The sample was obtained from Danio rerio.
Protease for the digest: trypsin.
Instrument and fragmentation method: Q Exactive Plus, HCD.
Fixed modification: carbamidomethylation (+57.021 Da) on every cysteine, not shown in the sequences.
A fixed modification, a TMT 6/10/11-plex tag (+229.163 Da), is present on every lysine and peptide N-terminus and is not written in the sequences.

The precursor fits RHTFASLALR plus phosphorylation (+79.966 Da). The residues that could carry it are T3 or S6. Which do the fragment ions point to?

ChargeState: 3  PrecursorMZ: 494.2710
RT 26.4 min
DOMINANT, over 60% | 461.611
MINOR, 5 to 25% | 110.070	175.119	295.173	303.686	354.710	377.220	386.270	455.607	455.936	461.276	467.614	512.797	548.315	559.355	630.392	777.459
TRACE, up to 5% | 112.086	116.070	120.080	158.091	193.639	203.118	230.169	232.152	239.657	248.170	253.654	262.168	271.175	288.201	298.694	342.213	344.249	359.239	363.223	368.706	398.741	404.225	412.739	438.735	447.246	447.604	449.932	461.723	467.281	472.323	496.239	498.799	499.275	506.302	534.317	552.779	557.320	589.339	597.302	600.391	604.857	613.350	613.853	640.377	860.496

The fragment evidence, y5 at 559.355, y6 at 630.392 and y7 at 777.459, agrees with T3 but not with S6. RHT(ph)FASLALR, with T3 as the site.

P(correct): 0.99
Peaks accounted for:
y1 175.119
y2 288.201
y3 359.239
y4 472.323
y5 559.355
y6 630.392
y7 777.459
b1 386.270
b1++ 193.639
b2++ 262.168
b5++ 461.723
b8++ 597.302
y1-NH3 158.091
y2-NH3 271.175
y3-NH3 342.213
y8-H3PO4 860.496
b2-NH3 506.302
b2-NH3++ 253.654
b3-H3PO4++ 303.686
b4-H3PO4++ 377.220
b5-H3PO4++ 412.739
b6-H2O++ 496.239
b7-H3PO4++ 512.797
b7-H2O++ 552.779
b8-H3PO4++ 548.315
b9-H3PO4++ 604.857
prec-H3PO4+++ 461.611
immonium H 110.070
immonium R-NH3 112.086
immonium F 120.080
intact tag 230.169